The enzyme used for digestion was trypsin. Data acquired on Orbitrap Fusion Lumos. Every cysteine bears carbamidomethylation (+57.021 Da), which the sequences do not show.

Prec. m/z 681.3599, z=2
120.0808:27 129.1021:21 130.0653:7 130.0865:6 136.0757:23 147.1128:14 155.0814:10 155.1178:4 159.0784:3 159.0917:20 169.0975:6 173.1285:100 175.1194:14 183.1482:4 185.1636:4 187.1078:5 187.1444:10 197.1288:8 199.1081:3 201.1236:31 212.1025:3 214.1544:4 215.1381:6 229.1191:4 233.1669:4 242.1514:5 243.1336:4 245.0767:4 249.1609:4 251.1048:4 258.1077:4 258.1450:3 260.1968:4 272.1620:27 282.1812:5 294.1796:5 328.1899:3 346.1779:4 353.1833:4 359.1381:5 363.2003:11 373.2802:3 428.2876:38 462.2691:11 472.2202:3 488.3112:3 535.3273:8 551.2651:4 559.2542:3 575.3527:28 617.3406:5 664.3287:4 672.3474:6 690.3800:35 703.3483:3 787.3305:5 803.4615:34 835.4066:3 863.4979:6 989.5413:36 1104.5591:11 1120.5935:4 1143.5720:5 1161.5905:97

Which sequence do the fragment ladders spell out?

Precursor m/z 681.3599 at 2+ works out to 1360.705 Da neutral mass.

y ions, from the C-terminus, starting at water plus a proton (19.018):
y1 175.1194: +156.1016 = R
y3 363.2003: +188.0809 = a gap, perhaps G + M, or S + T
y4 462.2691: +99.0688 = V
y5 575.3527: +113.0836 = L/I
y6 690.3800: +115.0273 = D
y7 803.4615: +113.0815 = L/I
y8 989.5413: +186.0798 = W
y9 1104.5591: +115.0178 = D
y10 1161.5905: +57.0314 = G
Intact peptide (MH+) less the final y ion: 200.12 = a gap, perhaps L/I + S, or T + V

b ladder, starting at 1.007 for a proton, read from the N-terminus:
b2 201.1236: +200.1163 = a gap, perhaps L/I + S, or T + V
b3 258.1450: +57.0214 = G
b5 559.2542: +301.1092 = a gap, perhaps D + W

What the steps support is [200.1163]GDWLDLV[188.0809]R; they leave the rest open. Mass does not tell L from I, so L stands for either.

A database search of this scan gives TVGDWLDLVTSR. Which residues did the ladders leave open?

- TV: calculated 200.116, observed 200.1163
- TS: calculated 188.080, observed 188.0809
Its calculated mass is 1360.699 Da, and the precursor gives 1360.705.

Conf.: near certain, 99%
Matched peaks: 159.0917 immonium W | 173.1285 a2 | 175.1194 y1 | 201.1236 b2 | 229.1191 internal LD | 258.1450 b3 | 328.1899 internal DLV | 346.1779 y3-NH3 | 359.1381 internal GDW | 363.2003 y3 | 462.2691 y4 | 472.2202 internal GDWL | 559.2542 b5 | 575.3527 y5 | 690.3800 y6 | 803.4615 y7 | 989.5413 y8 | 1104.5591 y9 | 1143.5720 y10-H2O | 1161.5905 y10